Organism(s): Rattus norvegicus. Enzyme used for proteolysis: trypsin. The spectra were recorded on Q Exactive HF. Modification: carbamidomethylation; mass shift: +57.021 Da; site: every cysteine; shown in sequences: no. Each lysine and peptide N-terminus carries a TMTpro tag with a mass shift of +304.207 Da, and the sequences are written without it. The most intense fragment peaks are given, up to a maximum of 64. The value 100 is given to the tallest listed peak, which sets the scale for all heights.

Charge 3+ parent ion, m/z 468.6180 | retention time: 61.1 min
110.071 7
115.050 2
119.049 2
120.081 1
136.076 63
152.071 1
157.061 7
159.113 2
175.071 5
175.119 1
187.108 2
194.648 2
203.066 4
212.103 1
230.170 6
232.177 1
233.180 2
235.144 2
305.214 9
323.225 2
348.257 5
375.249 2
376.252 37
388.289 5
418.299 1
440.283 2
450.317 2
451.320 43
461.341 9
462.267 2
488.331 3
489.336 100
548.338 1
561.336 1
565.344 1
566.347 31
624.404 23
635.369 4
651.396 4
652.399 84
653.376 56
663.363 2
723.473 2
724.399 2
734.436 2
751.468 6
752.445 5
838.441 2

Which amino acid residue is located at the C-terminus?
Lysine, i.e. K.

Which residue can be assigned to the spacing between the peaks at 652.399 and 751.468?
Gap 99.069: valine (V), residue mass 99.068.

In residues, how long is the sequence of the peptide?
Its length is 7 residues.

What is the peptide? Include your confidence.
ALYVSDK
Conf.: 99%
Next best: n/a

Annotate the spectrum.
136.076: imm(Y), 159.113: int VS-CO, 175.071: int SD-CO, 187.108: int VS, 203.066: int SD, 305.214: intact tag, 348.257: a1+, 376.252: b1+, 451.320: y1+, 461.341: a2+, 489.336: b2+, 548.338: y2-H2O+, 566.347: y2+, 624.404: a3+, 635.369: y3-H2O+, 652.399: b3+, 653.376: y3+, 723.473: a4+, 734.436: y4-H2O+, 751.468: b4+, 752.445: y4+

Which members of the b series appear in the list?
b1, b2, b3 and b4.

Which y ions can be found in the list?
y1, y2, y3 and y4.

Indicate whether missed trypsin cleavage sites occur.
The peptide contains none.